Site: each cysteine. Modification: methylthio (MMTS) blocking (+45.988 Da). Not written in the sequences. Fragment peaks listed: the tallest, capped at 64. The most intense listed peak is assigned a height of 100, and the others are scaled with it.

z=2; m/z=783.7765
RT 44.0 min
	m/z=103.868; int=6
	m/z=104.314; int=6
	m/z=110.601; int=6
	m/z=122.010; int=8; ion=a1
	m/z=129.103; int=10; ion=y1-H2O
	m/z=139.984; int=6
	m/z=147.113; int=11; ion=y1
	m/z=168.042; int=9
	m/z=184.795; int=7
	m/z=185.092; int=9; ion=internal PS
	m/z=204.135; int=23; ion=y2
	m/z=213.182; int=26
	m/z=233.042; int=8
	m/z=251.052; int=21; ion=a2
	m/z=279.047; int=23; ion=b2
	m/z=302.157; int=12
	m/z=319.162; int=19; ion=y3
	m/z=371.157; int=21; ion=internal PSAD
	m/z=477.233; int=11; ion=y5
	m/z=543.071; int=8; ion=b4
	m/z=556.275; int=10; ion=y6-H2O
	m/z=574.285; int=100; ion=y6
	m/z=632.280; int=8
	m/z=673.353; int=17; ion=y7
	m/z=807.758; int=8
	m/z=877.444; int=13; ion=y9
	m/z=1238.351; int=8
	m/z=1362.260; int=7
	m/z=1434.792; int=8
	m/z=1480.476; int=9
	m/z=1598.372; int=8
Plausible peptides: {"CECDM[Oxidation]GFVPSADGK": "99%"}
PTMs: oxidation on M5; Molecular formula: C61H95N15O23S5; Calculated monoisotopic mass: 1565.5329 Da; Mass error: +3.6 ppm; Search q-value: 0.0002; Protein: Fibrillin-1 (Fbn1, Q61554); Neutral mass: 1565.538 Da; Stretches of unproven order: C1-E2, C3-D4, G6-F7, S10-A11

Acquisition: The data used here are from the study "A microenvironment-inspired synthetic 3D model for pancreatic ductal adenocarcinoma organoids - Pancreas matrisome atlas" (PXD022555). Sample species: Mus musculus. Experimental condition: strain: C57BL/6; material: pancreas; health: normal; extract: extracellular matrix proteins. Proteins were cut into peptides with trypsin. MS used: Q Exactive HF-X.